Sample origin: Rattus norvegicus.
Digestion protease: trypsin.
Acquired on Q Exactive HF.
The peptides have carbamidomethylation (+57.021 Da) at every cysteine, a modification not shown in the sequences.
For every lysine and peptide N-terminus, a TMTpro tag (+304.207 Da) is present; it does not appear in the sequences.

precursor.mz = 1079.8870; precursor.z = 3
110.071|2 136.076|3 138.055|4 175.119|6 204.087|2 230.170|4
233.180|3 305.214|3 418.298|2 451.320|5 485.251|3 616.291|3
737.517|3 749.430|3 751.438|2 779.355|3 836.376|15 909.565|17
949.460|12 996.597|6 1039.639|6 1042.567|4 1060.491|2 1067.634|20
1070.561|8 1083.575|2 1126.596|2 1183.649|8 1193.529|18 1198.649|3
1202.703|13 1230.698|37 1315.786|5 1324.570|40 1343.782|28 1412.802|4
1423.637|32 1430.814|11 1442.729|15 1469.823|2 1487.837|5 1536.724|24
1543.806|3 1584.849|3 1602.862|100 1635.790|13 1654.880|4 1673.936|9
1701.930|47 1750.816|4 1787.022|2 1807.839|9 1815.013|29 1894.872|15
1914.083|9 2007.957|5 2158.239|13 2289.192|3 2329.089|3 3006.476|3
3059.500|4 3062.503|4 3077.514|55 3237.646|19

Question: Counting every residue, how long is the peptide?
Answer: 23 amino acid residues.

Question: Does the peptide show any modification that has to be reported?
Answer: Negative.

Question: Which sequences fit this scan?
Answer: KGDSAYLSGDVLVMDELGYMYFR (prob. 99%)

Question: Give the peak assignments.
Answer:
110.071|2[unknown] 136.076|3[immonium Y] 138.055|4[unknown] 175.119|6[y1+] 204.087|2[unknown] 230.170|4[unknown]
233.180|3[unknown] 305.214|3[intact tag] 418.298|2[unknown] 451.320|5[unknown] 485.251|3[y3+] 616.291|3[y4+]
737.517|3[b1+] 749.430|3[unknown] 751.438|2[unknown] 779.355|3[y5+] 836.376|15[y6+] 909.565|17[b3+]
949.460|12[y7+] 996.597|6[b4+] 1039.639|6[a5+] 1042.567|4[unknown] 1060.491|2[y8-H2O+] 1067.634|20[b5+]
1070.561|8[unknown] 1083.575|2[unknown] 1126.596|2[unknown] 1183.649|8[unknown] 1193.529|18[y9+] 1198.649|3[unknown]
1202.703|13[a6+] 1230.698|37[b6+] 1315.786|5[a7+] 1324.570|40[y10+] 1343.782|28[b7+] 1412.802|4[b8-H2O+]
1423.637|32[y11+] 1430.814|11[b8+] 1442.729|15[unknown] 1469.823|2[b9-H2O+] 1487.837|5[b9+] 1536.724|24[y12+]
1543.806|3[unknown] 1584.849|3[b10-H2O+] 1602.862|100[b10+] 1635.790|13[y13+] 1654.880|4[unknown] 1673.936|9[a11+]
1701.930|47[b11+] 1750.816|4[y14+] 1787.022|2[a12+] 1807.839|9[y15+] 1815.013|29[b12+] 1894.872|15[y16+]
1914.083|9[b13+] 2007.957|5[y17+] 2158.239|13[unknown] 2289.192|3[b16+] 2329.089|3[y20+] 3006.476|3[unknown]
3059.500|4[unknown] 3062.503|4[unknown] 3077.514|55[unknown] 3237.646|19[precursor+]

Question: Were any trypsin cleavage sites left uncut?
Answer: 1; cleavage was missed after K1.

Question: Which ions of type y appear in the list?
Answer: y1, y3, y4, y5, y6, y7, y9, y10, y11, y12, y13, y14, y15, y16, y17 and y20.